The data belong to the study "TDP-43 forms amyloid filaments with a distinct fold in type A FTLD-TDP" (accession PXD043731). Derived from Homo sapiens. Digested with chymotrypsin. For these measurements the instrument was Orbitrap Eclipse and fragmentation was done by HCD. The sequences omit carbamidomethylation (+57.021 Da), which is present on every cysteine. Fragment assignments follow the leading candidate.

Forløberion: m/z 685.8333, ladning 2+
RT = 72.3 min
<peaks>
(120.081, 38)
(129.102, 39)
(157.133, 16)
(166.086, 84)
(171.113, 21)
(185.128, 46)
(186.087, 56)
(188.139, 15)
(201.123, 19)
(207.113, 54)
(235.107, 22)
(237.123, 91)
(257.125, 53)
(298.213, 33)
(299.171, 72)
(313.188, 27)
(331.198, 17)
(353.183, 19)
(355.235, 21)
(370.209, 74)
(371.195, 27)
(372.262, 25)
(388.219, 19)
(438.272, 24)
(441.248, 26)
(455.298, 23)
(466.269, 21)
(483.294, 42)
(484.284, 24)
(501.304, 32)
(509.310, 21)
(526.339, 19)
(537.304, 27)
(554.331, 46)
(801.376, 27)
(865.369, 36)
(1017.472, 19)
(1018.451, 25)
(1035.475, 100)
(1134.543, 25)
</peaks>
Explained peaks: 120.081 -> immonium F | 166.086 -> y1+ | 207.113 -> a2+ | 235.107 -> b2+ | 237.123 -> y2+ | 865.369 -> b8+ | 1017.472 -> b10-H2O+ | 1018.451 -> b10-NH3+ | 1035.475 -> b10+ | 1134.543 -> b11+
Top candidate: SFSKNGEDLGVAF, 90%
Mods: none; Chemical formula: C61H91N15O21; Theoretical neutral mass: 1369.6514 Da; Protein's organism: Homo sapiens; Precursor neutral mass: 1369.652 Da; Order not shown by the fragments: S1-F2, S3-D8, L9-G10